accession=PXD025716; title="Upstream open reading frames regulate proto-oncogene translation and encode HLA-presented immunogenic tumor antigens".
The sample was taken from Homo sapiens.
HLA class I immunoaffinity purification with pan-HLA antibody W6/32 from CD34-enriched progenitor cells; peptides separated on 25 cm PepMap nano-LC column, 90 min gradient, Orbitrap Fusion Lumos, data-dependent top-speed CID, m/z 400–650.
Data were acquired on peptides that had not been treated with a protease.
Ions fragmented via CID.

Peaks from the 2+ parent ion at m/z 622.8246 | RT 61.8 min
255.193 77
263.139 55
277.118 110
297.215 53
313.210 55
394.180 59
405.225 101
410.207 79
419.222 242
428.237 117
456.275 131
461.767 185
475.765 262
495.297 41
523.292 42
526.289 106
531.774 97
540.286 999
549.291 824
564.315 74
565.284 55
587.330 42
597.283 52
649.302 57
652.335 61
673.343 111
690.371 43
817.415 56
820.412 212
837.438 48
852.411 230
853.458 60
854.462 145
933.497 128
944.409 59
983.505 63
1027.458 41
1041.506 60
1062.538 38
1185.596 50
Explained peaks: [(817.415, "y6"), (313.210, "b2 +RR"), (428.237, "b3 +D"), (690.371, "b5 +YV"), (837.438, "b6 +F"), (419.222, "b6^2+"), (475.765, "b7^2+ +I"), (540.286, "b8^2+ +E"), (277.118, "y2-H2O"), (673.343, "b5-NH3"), (820.412, "b6-NH3"), (933.497, "b7-NH3"), (1062.538, "b8-NH3"), (531.774, "b8-NH3^2+"), (410.207, "internal YVF"), (523.292, "internal YVFI")]
Possible peptides: {"RRDYVFIEF": 0.99}
PTMs: none
Molecular formula: C59H85N15O15
Calculated monoisotopic mass: 1243.6350 Da
Intensity explained: 50%
Backbone bonds with an ion: 6 of 8
Observed mass: 1243.635 Da
Order not fixed by the main ion series: Y4-V5
Probable co-eluting peptide: VYMPASSYQSL (2+, m/z 623.29): b2 263.139, b3 394.180, b6 649.302, y8 852.411, b9 1027.458